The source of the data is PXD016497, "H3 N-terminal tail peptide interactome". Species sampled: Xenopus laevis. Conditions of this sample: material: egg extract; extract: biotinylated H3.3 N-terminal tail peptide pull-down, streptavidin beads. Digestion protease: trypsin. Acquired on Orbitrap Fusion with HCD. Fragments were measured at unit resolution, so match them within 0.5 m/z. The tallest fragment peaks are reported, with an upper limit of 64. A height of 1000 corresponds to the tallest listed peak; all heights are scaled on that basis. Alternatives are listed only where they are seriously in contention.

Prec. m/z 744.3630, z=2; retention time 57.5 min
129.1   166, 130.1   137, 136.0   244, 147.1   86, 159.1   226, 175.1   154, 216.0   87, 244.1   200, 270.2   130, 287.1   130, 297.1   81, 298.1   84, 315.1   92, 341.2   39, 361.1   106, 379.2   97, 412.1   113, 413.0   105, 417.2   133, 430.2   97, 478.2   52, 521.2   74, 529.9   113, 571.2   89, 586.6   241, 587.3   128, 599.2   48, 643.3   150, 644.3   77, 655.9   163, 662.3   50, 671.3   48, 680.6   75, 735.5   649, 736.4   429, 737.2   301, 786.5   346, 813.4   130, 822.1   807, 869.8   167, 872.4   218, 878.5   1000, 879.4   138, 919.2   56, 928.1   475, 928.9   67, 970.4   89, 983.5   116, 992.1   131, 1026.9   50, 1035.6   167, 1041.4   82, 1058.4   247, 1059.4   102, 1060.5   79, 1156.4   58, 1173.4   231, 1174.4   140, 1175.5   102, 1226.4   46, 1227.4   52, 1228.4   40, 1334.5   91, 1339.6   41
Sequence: QWDWTQGRWPK
Reliability: near certain, 99%
Mods: none
Monoisotopic mass: 1486.7106 Da
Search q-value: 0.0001
Neutral mass: 1486.711 Da
Peak labels: 129.1 = y1-H2O, 147.1 = y1, 159.1 = imm(W), 244.1 = y2, 287.1 = a2, 297.1 = b2-H2O, 298.1 = b2-NH3, 315.1 = b2, 412.1 = b3-H2O or y3-H2O, 430.2 = y3 or b3, 529.9 = y8++ or b8++, 587.3 = y9++, 599.2 = b4-NH3, 643.3 = y5, 644.3 = y5 isotope, 680.6 = y10++, 735.5 = prec-H2O++, 872.4 = y7, 1041.4 = b8-NH3 or y8-NH3, 1058.4 = y8 or b8, 1156.4 = y9-NH3, 1173.4 = y9, 1174.4 = y9 isotope, 1226.4 = b9-H2O, 1227.4 = b9-NH3, 1228.4 = b9-NH3 isotope